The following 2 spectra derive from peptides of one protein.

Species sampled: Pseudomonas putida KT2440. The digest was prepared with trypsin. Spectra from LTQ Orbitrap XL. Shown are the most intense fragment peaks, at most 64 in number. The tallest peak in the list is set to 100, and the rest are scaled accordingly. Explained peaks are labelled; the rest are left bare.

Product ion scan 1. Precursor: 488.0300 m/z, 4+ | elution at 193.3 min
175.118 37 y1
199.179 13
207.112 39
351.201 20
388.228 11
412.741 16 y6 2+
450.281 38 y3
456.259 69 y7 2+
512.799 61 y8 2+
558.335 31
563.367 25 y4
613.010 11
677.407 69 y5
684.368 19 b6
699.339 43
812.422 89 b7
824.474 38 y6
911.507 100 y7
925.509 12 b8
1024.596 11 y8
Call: LGIRDEQLLSFNLFKR 0.99

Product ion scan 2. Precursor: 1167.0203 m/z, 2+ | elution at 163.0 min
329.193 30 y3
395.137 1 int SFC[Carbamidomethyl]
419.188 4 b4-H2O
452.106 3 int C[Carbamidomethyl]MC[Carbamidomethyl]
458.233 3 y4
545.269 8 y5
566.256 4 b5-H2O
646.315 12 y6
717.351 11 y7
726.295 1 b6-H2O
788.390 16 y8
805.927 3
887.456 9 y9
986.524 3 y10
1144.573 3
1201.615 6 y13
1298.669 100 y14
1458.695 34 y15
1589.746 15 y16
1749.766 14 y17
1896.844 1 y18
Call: SVYSFC[Carbamidomethyl]MC[Carbamidomethyl]PGGTVVAATSEPGR 0.99

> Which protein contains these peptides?
FAD-dependent protein C-terminal domain-containing protein (PP_1134, Q88NS1).

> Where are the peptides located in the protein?
LGIRDEQLLSFNLFKR (26-41), SVYSFCMCPGGTVVAATSEPGR (329-350).

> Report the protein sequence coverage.
38 of 535 amino acid residues (7%).